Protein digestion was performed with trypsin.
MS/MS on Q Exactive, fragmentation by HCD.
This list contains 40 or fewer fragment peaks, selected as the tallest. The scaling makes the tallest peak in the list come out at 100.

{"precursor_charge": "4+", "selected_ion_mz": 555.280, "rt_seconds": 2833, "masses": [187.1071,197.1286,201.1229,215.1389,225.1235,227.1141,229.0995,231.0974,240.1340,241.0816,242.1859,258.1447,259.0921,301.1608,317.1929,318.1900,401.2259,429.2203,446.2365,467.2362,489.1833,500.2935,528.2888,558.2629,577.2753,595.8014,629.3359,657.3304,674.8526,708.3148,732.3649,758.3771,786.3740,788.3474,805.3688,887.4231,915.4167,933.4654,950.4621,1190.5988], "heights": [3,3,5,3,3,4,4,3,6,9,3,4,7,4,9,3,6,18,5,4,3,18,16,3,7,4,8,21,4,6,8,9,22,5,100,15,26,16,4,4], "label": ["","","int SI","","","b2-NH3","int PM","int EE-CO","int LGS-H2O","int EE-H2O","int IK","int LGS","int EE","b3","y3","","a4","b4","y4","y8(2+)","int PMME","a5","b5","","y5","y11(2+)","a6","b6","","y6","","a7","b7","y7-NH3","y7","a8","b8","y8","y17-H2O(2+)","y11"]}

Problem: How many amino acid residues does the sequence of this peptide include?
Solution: Peptide length = 20 residues.

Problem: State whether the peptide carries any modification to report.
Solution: No reportable modification.

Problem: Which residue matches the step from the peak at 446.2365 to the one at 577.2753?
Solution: The distance between the peaks is 131.0388, which fits the residue mass of methionine (M), 131.0405.

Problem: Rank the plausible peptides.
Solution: {"SRGQVEEELGSIKPMMEAAR": "99%"}

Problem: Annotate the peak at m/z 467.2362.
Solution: For m/z 467.2362, the assignment is y8(2+): the last 8 residues (KPMMEAAR), charge 2+.

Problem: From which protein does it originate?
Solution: Cytoplasmic dynein 2 heavy chain 1 (LMXM_27_1750, E9AZ75), residues 3136 to 3155.

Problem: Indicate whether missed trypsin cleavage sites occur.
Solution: After R2; 1 in total.

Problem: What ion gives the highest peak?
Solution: The m/z 805.3688 peak is y7, meaning the last 7 residues (PMMEAAR), charge 1+.